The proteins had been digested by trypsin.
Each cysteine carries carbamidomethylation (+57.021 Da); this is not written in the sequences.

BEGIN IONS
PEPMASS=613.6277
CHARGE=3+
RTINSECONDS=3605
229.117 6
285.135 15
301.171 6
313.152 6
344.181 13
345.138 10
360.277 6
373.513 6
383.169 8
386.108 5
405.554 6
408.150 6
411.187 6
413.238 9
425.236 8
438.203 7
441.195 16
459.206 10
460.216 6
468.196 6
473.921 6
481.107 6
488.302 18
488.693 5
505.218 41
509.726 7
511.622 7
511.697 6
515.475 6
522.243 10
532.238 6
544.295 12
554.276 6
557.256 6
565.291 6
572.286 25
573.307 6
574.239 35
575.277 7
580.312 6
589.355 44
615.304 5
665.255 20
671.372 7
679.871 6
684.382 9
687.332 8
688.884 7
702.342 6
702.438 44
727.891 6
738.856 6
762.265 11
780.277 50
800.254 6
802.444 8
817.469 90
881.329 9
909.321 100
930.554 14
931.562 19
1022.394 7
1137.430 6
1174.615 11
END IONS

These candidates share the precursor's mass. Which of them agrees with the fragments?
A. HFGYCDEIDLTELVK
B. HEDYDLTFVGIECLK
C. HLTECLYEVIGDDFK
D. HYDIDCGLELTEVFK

Chosen: A (HFGYCDEIDLTELVK). In terms of matched b and y ions, the counts are 14 for A, 0 for B, 1 for C and 0 for D.

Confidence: 99%
Fragment assignments: internal ID (229.12) | b2 (285.14) | internal LTE (344.18) | internal DLTE (459.21) | y4 (488.30) | b4 (505.22) | b8++ (511.70) | y5 (589.36) | b5 (665.26) | y6 (702.44) | b6-H2O (762.27) | b6 (780.28) | y7 (817.47) | a7 (881.33) | b7 (909.32) | y8 (930.55) | b8 (1022.39) | b9 (1137.43) | y10 (1174.62)